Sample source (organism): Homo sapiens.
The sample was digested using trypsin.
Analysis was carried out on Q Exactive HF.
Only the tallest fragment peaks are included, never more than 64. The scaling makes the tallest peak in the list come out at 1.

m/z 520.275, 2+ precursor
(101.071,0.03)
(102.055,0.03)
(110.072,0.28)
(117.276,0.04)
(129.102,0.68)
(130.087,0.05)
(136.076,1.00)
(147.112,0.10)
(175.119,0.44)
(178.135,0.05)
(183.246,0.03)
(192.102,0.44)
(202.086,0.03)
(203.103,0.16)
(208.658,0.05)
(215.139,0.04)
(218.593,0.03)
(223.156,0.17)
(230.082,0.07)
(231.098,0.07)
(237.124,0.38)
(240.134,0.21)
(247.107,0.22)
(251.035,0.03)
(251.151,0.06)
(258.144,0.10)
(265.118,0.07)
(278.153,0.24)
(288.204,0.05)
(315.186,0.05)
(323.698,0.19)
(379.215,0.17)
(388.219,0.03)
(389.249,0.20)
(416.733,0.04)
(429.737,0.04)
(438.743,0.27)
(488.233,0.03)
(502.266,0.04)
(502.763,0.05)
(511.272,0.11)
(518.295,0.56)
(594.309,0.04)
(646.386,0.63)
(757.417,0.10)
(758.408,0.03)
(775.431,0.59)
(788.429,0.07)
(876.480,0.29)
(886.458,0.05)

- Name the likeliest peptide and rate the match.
  #1 YTEKETLR, probability 99%

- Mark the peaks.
  102.06 (imm(E)), 136.08 (imm(Y)), 175.12 (y1), 203.10 (internal-TE-CO), 215.14 (internal-TL), 231.10 (internal-TE), 237.12 (a2), 240.13 (internal-EK-H2O), 247.11 (b2-H2O), 258.14 (internal-EK), 265.12 (b2), 288.20 (y2), 315.19 (y5-NH3^2), 323.70 (y5^2), 379.22 (y6-H2O^2), 388.22 (y6^2), 389.25 (y3), 429.74 (y7-H2O^2), 438.74 (y7^2), 488.23 (internal-TEKE), 511.27 (prec-H2O^2), 518.30 (y4), 646.39 (y5), 757.42 (y6-H2O), 758.41 (y6-NH3), 775.43 (y6), 876.48 (y7)

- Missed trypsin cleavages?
  The number of missed sites is 1: after K4.

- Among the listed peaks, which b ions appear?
  b2.

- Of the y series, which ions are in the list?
  y1, y2, y3, y4, y5, y6 and y7.

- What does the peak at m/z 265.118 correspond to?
  Peak at m/z 265.118, assigned b2: the first 2 residues (YT), charge 1+.